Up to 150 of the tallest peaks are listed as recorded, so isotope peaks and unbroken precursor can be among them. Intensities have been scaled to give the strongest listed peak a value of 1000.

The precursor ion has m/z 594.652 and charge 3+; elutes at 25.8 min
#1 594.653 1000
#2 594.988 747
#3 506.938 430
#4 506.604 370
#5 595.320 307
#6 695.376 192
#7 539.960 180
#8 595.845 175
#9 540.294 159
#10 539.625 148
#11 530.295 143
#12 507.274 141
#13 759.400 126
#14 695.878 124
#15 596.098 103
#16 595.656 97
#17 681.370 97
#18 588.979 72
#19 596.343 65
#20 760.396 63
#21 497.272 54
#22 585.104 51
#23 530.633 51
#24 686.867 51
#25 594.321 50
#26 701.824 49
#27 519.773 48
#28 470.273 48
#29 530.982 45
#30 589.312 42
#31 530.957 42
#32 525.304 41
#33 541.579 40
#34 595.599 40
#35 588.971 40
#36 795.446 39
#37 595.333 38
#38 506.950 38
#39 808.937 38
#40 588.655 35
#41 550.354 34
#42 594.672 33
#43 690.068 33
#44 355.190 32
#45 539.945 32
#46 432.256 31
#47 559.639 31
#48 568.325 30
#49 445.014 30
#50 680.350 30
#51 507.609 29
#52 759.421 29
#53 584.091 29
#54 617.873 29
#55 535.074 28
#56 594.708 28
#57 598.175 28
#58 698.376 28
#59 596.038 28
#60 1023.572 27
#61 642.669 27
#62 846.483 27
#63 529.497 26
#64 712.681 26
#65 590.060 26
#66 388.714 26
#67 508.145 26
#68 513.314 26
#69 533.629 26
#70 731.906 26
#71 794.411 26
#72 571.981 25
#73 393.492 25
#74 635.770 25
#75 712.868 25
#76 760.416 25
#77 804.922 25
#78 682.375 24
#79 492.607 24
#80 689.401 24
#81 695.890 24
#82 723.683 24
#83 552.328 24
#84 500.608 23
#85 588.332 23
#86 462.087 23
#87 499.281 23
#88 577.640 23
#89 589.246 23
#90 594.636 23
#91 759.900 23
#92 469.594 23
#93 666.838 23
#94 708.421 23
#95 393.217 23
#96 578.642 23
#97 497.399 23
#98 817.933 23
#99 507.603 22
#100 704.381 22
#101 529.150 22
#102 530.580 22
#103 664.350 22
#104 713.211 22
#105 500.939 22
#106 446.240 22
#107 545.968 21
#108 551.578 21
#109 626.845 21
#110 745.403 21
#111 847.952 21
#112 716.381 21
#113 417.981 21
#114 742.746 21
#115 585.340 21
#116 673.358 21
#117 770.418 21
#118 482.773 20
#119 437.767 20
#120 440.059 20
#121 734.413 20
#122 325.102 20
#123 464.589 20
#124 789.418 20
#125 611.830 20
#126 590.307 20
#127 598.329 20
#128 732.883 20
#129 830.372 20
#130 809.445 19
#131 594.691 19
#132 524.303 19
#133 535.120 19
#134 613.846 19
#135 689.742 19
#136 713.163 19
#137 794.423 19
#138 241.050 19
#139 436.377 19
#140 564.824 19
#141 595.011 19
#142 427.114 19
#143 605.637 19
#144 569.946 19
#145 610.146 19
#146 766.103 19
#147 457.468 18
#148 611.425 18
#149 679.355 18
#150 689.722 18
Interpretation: SSFKRTSPFLTHQVF
Match confidence: very high, 99%
Modified residues: none; Calculated monoisotopic mass: 1780.9261 Da; Share of listed intensity explained: 23%; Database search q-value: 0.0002; Species: Mus musculus; Residues the ladder does not order: S2-S7, L10-T11
Peak assignments: b7-H2O^2 (388.714), y3 (393.217), b8^2 (446.240), b9^2 (519.773), b5-H2O (588.332), prec-H2O^3 (588.655), prec-NH3^3 (588.971), prec^3 (594.653), b11^2 (626.845), b12-NH3^2 (686.867), b12^2 (695.376), b12^2+i (695.878), b13^2 (759.400), b13^2+i (759.900), b7 (794.411), y13-H2O^2 (795.446), b14^2 (808.937), b14^2+i (809.445), y14^2 (847.952)

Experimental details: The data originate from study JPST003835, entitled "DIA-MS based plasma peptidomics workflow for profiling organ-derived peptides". The analysed material came from Mus musculus. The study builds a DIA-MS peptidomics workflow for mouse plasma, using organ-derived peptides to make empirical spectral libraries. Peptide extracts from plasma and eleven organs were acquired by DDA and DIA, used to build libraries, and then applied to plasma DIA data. Conditions of this sample: material: liver; extract: endogenous peptide extract. No enzymatic digestion preceded the measurement of these peptides. Mass spectrometer: timsTOF HT.